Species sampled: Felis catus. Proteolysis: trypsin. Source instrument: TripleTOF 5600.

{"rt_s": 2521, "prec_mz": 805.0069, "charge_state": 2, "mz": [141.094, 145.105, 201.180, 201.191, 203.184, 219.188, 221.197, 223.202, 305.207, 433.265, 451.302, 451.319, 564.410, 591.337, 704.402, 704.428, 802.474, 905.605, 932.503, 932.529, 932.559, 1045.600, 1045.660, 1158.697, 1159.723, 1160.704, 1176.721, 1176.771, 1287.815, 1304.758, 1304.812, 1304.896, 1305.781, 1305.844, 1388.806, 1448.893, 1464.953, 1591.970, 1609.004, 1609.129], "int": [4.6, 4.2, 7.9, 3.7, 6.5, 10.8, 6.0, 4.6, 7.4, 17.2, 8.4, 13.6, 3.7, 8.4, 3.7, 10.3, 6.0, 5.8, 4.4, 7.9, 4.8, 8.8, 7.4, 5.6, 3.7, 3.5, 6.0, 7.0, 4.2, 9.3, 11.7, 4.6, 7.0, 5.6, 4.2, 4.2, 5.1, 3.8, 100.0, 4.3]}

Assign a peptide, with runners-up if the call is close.
1) (itraq8)-QSALVELLK(itraq8) | very high, 99%

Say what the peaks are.
433.265 b1
451.319 y1
564.410 y2
591.337 b3
704.428 b4
905.605 y5
932.529 b6
1045.600 b7
1158.697 b8
1159.723 y8-NH3
1176.771 y8
1609.004 precursor